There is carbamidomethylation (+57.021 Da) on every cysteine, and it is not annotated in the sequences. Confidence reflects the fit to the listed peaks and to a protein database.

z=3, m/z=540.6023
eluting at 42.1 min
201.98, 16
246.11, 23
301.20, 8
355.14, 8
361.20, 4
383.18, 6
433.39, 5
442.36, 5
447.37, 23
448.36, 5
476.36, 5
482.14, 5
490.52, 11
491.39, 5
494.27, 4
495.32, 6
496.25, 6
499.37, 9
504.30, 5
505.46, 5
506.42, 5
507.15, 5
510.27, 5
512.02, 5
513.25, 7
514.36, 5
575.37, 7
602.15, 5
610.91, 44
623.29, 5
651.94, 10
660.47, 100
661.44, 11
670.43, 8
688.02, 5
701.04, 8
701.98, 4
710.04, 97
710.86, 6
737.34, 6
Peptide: SNVVAHFQNVYDAR
Reliability: 99%
Runners-up: none
Modified residues: none; Elemental formula: C71H106N22O22; Protein: RRM domain-containing protein (TCDM_04393, V5BL51); Position in protein: 302-315
Annotated peaks: 201.98 b2, 246.11 y2, 301.20 b3, 361.20 y3, 383.18 b4-NH3, 442.36 b8++, 490.52 b9-H2O++, 499.37 b9++, 575.37 y9++, 610.91 y10++, 623.29 y5, 660.47 y11++, 710.04 y12++

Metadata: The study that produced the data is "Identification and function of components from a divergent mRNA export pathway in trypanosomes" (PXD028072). Sample: Trypanosoma cruzi Dm28c. The sample: strain: Dm28c; genotype: wild type. Peptides were produced with trypsin as the protease. The measurements were made on LTQ Orbitrap XL ETD. MS2 resolution: low (0.5 m/z tolerance).